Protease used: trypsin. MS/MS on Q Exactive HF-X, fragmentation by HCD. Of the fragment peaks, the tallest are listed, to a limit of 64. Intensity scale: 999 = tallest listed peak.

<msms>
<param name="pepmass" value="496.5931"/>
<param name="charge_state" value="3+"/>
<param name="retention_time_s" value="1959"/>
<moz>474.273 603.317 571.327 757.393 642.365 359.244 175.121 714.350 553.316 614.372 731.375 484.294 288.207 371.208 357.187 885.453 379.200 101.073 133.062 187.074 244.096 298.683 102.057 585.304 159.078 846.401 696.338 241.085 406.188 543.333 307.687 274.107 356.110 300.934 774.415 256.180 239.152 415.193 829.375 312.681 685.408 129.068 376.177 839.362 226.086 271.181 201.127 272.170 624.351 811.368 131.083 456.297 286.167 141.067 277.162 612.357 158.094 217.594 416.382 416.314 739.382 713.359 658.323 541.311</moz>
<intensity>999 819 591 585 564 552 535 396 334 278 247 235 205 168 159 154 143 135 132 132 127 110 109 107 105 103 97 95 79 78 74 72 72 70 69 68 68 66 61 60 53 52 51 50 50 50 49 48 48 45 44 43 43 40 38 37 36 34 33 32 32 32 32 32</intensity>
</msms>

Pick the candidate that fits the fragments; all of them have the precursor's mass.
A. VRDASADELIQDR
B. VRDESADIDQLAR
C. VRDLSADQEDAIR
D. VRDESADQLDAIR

The answer is C, VRDLSADQEDAIR. b and y ion matches: 3 for A, 5 for B, 16 for C and 7 for D.

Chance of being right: 99%
Fragment annotation: Imm-Q = 101.073 | Imm-E = 102.057 | internal SA-CO = 131.083 | internal SA-H2O = 141.067 | y1-NH3 = 158.094 | internal SA = 159.078 | y1 = 175.121 | internal AD = 187.074 | internal LS = 201.127 | b2-NH3 = 239.152 | internal DQ = 244.096 | b2 = 256.180 | y2-NH3 = 271.181 | internal SAD = 274.107 | b5-H2O++ = 277.162 | b5++ = 286.167 | y2 = 288.207 | b6-H2O++ = 312.681 | y6-H2O++ = 357.187 | y3 = 359.244 | b3 = 371.208 | b7++ = 379.200 | y7-NH3++ = 415.193 | a4 = 456.297 | y4 = 474.273 | b4 = 484.294 | a5 = 543.333 | b5-H2O = 553.316 | b5 = 571.327 | y5-H2O = 585.304 | y5 = 603.317 | a6 = 614.372 | b6-H2O = 624.351 | b6 = 642.365 | y6-NH3 = 714.350 | y6 = 731.375 | b7-H2O = 739.382 | b7 = 757.393 | y7-NH3 = 829.375 | y7 = 846.401 | b8 = 885.453